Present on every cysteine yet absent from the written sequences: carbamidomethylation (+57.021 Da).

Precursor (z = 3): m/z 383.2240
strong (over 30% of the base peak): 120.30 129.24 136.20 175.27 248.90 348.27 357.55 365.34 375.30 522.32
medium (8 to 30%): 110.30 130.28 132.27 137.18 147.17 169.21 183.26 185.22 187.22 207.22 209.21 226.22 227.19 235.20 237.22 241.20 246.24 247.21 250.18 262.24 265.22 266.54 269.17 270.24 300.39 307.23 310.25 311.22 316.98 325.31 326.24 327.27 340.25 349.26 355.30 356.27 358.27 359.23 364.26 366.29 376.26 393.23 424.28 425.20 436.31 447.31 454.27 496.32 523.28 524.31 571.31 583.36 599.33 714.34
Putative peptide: (+42.01)-LHAAIARPEK
Reliability: likely
Precursor neutral mass: 1146.650 Da
Peak identities:
357.55  y6^2
129.24  y1-H2O
310.25  b6^2
147.17  y1
364.26  b3
265.22  a2 or y4^2

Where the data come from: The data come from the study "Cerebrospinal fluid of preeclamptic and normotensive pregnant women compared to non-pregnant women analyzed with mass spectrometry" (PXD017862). The sample derives from Homo sapiens. enzyme=trypsin. The instrument in this experiment was Orbitrap Fusion Lumos; ions were fragmented by HCD. Expect fragment mass errors of up to 0.5 m/z.